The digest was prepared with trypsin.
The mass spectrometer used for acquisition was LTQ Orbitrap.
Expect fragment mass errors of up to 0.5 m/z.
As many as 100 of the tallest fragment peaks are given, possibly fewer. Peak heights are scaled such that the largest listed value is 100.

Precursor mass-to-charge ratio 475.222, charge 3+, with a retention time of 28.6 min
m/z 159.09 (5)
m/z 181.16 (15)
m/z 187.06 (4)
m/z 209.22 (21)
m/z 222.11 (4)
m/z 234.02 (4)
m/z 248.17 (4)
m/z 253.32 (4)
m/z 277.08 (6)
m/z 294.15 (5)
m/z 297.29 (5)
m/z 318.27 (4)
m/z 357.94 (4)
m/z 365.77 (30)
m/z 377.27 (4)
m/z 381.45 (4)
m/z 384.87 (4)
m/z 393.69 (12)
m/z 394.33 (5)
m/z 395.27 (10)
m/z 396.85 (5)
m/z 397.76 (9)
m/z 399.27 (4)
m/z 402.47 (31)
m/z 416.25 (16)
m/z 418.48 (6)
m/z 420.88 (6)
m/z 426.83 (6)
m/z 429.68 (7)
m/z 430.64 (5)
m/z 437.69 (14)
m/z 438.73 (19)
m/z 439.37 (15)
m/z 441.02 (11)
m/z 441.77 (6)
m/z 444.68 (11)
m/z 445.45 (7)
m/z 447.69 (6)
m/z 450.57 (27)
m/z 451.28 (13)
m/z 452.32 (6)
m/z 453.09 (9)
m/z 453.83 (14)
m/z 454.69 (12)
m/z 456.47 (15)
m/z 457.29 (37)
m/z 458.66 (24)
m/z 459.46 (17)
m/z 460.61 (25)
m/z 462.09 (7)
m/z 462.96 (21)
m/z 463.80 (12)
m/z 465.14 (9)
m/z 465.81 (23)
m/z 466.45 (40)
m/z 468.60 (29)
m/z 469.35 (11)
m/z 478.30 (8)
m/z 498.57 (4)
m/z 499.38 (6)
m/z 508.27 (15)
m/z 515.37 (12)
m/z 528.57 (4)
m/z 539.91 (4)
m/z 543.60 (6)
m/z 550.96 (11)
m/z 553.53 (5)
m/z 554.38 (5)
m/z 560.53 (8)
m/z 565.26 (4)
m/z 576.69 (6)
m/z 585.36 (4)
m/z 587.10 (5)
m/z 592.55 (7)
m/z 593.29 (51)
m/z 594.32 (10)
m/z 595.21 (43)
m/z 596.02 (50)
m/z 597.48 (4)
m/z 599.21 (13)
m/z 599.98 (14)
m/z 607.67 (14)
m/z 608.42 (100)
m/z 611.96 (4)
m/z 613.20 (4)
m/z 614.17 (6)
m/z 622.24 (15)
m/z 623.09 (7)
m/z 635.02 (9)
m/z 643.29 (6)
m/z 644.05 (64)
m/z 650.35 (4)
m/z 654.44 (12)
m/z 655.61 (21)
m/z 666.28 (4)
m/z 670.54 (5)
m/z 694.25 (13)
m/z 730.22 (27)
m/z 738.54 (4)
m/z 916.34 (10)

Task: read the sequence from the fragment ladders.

Taking the precursor at m/z 475.222 with its charge of 3+, we get a neutral mass of 1422.644 Da.

From a start of water plus a proton (19.018), the y ions read from the C-terminal end:
y ion 181.16: +162.14 = a gap that this step does not resolve
y ion 318.27: +137.11 = H
y ion 478.30: +160.03 = C(+57.02)
y ion 593.29: +114.99 = D
y ion 916.34: +323.05 = a mass that would fit C(+57.02) + Y, or H + W
MH+ exceeds the last y ion by 507.31, corresponding to a gap that this step does not resolve

Starting from a proton (1.007), the b series reads from the N-terminus:
b2 209.22: +208.21 = a mass that would fit A + H
b3 395.27: +186.05 = W
b4 508.27: +113.00 = L/I

So far the sequence reads (208.21 Da)WL(323.05 Da)DC(cam)H(162.14 Da), with masses in place of the unread parts. Mass does not tell L from I, so L stands for either.

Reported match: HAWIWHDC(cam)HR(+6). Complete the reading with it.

- HA: calculated 208.096, observed 208.21
- WH: calculated 323.138, observed 323.05
- R(+6): calculated 162.121, observed 162.14
The whole peptide comes to 1422.646 Da, against 1422.644 measured.

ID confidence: very strong, 99%
Peak assignments:
| m/z | ion |
|---|---|
| 181.16 | y1 +R(+6) |
| 318.27 | y2 +H |
| 478.30 | y3 +C(cam) |
| 593.29 | y4 +D |
| 365.77 | y5²⁺ +H |
| 916.34 | y6 +W |
| 458.66 | y6²⁺ |
| 515.37 | y7²⁺ +I |
| 608.42 | y8²⁺ +W |
| 644.05 | y9²⁺ +A |
| 209.22 | b2 +HA |
| 395.27 | b3 +W |
| 508.27 | b4 +I |
| 416.25 | b6²⁺ +WH |
| 622.24 | b9²⁺ +DC(cam)H |
| 469.35 | prec-H2O³⁺ |
| 159.09 | Imm-W |
| 594.32 | y4 iso1 |